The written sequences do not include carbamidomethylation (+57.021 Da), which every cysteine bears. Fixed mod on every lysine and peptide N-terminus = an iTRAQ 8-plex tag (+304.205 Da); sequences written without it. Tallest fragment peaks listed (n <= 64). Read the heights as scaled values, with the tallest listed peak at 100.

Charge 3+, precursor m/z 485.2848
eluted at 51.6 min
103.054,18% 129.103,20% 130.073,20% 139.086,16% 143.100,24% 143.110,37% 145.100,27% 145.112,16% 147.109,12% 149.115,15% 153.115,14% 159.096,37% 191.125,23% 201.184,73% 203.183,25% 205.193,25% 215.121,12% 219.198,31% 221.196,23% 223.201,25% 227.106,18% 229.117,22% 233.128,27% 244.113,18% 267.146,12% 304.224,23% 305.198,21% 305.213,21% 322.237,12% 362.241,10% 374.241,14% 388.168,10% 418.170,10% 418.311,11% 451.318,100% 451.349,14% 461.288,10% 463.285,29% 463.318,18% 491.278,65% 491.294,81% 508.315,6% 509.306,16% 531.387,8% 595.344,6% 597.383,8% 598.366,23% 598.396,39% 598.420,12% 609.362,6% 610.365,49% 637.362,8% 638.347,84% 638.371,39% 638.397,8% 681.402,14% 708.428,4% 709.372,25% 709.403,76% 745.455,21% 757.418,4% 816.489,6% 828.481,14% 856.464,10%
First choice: GEAFFFK
Probability: 0.75
Other possibilities: GEFAFFK (confidence 0.20)
Neutral mass: 1452.833 Da
Peak labels, taking the likeliest candidate:
305.213,whole tag
362.241,b1
451.318,y1
463.285,a2
491.278,b2
598.396,y2
709.372,b4
745.455,y3
856.464,b5

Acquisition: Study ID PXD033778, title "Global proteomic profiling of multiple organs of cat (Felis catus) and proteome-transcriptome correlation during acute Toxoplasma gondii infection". This one is from Felis catus. The sample: time: 7 days post-infection. The proteins underwent trypsin digestion. The measurements were made on TripleTOF 5600.